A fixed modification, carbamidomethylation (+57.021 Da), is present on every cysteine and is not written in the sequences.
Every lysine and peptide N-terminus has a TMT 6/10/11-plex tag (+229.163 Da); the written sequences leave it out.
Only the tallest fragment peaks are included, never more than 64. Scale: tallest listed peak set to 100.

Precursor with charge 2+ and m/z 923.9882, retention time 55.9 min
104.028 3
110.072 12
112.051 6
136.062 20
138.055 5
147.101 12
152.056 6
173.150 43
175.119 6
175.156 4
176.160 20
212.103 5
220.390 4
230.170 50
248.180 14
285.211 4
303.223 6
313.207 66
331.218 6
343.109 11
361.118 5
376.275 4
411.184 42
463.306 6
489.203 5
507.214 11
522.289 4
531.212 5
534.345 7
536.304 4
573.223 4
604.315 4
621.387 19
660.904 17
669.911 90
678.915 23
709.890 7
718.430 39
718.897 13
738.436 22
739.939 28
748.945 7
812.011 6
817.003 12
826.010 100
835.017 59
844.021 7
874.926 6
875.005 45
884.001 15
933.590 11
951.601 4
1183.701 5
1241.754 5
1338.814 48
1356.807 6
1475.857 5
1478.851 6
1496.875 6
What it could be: {"T(ph)PPKS(ph)PSASK": "90%", "T(ph)PPKSPS(ph)ASK": "10%"}
Positional isomers that this scan does not fully resolve.
Modified residues: phosphorylation on T1 and phosphorylation on S5 | Molecular formula: C67[13C]12H136N15[15N]3O27P2 | Mass error: +0.4 ppm | Matched intensity: 35% | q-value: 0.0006 | Source protein: Microtubule-associated protein tau (Mapt, P10637) | Taxon: Mus musculus | Order not shown by the fragments: P2-S5, P6-S7
Marked peaks for the first candidate: 669.911 is y9-H3PO4(2+), 230.170 is intact tag, 1338.814 is y9-H3PO4, 875.005 is p-H3PO4(2+), 411.184 is b1, 718.430 is y5, 718.897 is y9(2+), 534.345 is y3, 709.890 is y9-H2O(2+), 463.306 is y2, 1241.754 is y8-H3PO4, 376.275 is y1

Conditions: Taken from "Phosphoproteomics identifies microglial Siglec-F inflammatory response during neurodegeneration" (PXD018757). The sample comes from Mus musculus. Experimental condition: method: TMT labelled, phosphopeptide enrichment, LC-MS/MS. Digestion of the proteins employed trypsin. For these spectra the fragmentation method was HCD.